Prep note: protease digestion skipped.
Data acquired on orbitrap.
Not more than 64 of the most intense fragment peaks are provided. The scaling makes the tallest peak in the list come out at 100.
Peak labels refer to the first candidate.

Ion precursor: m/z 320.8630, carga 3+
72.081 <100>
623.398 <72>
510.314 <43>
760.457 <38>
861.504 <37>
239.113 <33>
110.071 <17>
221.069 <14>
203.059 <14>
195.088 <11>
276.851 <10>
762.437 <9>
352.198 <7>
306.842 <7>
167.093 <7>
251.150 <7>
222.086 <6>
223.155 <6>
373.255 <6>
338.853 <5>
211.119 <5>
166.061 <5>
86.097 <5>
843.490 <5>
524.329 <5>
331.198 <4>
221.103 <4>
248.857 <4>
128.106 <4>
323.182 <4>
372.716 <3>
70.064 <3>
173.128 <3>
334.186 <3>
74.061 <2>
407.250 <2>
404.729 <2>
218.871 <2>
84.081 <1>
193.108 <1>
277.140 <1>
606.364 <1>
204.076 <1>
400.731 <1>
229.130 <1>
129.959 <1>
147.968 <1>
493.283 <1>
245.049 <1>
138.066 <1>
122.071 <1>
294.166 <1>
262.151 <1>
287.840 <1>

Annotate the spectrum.
72.081 is imm. V, 623.398 is y5+, 510.314 is y4+, 760.457 is y6+, 861.504 is y7+, 239.113 is TH internal, 110.071 is imm. H, 352.198 is THL internal, 251.150 is HL internal, 223.155 is HL-CO internal, 373.255 is y3+, 211.119 is TH-CO internal, 86.097 is imm. L/I, 843.490 is b7+, 221.103 is TH-H2O internal, 372.716 is b6++, 173.128 is a2+, 334.186 is THL-H2O internal, 74.061 is imm. T, 407.250 is LHR internal, 493.283 is y4-NH3+, 294.166 is HR internal, 287.840 is y7+++

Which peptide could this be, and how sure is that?
VTHLHRVV (99%)